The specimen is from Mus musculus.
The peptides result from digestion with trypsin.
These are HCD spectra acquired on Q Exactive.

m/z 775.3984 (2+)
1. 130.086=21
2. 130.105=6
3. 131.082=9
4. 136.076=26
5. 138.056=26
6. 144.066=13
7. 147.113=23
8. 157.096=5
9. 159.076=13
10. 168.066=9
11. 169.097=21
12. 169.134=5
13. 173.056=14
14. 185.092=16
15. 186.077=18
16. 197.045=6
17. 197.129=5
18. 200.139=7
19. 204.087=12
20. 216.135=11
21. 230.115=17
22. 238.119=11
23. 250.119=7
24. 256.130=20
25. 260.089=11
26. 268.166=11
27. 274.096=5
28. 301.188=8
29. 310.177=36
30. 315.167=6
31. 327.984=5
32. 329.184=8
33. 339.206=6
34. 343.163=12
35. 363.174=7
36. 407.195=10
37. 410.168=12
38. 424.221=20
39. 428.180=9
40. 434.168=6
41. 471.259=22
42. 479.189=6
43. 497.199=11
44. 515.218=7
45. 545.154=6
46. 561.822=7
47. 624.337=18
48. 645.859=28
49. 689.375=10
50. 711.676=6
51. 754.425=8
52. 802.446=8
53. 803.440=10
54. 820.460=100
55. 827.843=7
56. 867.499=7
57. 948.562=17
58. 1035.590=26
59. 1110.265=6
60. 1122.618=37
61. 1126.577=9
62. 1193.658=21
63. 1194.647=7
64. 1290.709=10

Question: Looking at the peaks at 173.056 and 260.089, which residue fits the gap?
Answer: A difference of 87.033 is observed; it matches serine (S), residue mass 87.032.

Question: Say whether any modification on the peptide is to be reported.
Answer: No, none to report.

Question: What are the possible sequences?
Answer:
1. GDSPASSKPVSINYK 0.99

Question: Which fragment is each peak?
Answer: 130.086 (y1-17), 131.082 (internal AS-28), 136.076 (Imm-Y), 147.113 (y1), 157.096 (internal SP-28), 159.076 (internal AS), 169.097 (internal PA), 169.134 (internal PV-28), 173.056 (b2), 185.092 (internal SP), 197.129 (internal PV), 216.135 (internal SK), 238.119 (internal SPA-18), 256.130 (internal SPA), 260.089 (b3), 310.177 (y2), 315.167 (internal SIN), 343.163 (internal SPAS), 407.195 (y3-17), 410.168 (b5-18), 424.221 (y3), 428.180 (b5), 471.259 (internal PASSK), 497.199 (b6-18), 624.337 (y5), 645.859 (y12^2), 689.375 (y13^2), 802.446 (y7-18), 803.440 (y7-17), 820.460 (y7), 948.562 (y8), 1035.590 (y9), 1122.618 (y10), 1126.577 (b12), 1193.658 (y11), 1290.709 (y12)

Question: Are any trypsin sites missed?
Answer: None present.